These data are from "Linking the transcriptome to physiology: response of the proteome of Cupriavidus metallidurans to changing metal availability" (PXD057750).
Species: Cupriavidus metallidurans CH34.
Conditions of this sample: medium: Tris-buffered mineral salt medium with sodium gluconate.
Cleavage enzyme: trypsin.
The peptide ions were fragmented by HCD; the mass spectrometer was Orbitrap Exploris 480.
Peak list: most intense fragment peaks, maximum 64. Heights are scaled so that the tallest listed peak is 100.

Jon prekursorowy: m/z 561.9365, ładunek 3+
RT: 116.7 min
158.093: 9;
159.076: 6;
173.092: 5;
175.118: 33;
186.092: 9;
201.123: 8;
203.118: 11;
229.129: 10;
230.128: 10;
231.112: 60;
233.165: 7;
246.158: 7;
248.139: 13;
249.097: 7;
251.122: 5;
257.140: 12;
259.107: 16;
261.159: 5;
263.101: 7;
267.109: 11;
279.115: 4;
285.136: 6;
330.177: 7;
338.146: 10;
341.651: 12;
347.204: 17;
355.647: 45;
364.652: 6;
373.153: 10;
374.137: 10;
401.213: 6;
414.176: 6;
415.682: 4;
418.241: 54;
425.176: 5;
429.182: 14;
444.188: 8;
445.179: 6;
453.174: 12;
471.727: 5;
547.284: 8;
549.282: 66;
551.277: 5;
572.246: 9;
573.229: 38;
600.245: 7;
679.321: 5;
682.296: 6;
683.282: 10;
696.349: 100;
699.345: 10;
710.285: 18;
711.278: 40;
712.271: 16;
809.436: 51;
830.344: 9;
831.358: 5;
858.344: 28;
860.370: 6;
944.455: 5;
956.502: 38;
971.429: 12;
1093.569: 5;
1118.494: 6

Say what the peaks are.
{"y6+": 696.349, "y5+": 549.282, "y4+": 418.241, "y7+": 809.436, "b6-H2O++": 355.647, "b6-NH3+": 711.278, "b5-H2O+": 573.229, "y8+": 956.502, "y1+": 175.118, "b7-NH3+": 858.344, "b6-H2O+": 710.285, "y3+": 347.204, "b2-NH3+": 259.107, "b7-H2O++": 429.182, "a2+": 248.139, "b8-NH3+": 971.429, "internal HF-CO": 257.140, "internal DAEH": 453.174, "internal EH": 267.109, "y2-NH3+": 229.129, "b3-NH3+": 374.137, "b3-H2O+": 373.153, "internal AEH": 338.146, "y1-NH3+": 158.093, "b4-H2O+": 444.188, "y9++": 547.284, "internal FI-CO": 233.165, "y2+": 246.158, "internal FD": 263.101, "internal EH-H2O": 249.097, "y3-NH3+": 330.177, "internal HF": 285.136, "b4-NH3+": 445.179, "y4-NH3+": 401.213, "internal EHF": 414.176, "b6++": 364.652, "b9-NH3+": 1118.494, "y6-NH3+": 679.321, "internal AT": 173.092, "internal FI": 261.159, "y9+": 1093.569, "internal FM-CO": 251.122, "internal FM": 279.115}

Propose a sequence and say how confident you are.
{"QFDAEHFIFMATAR": 0.99}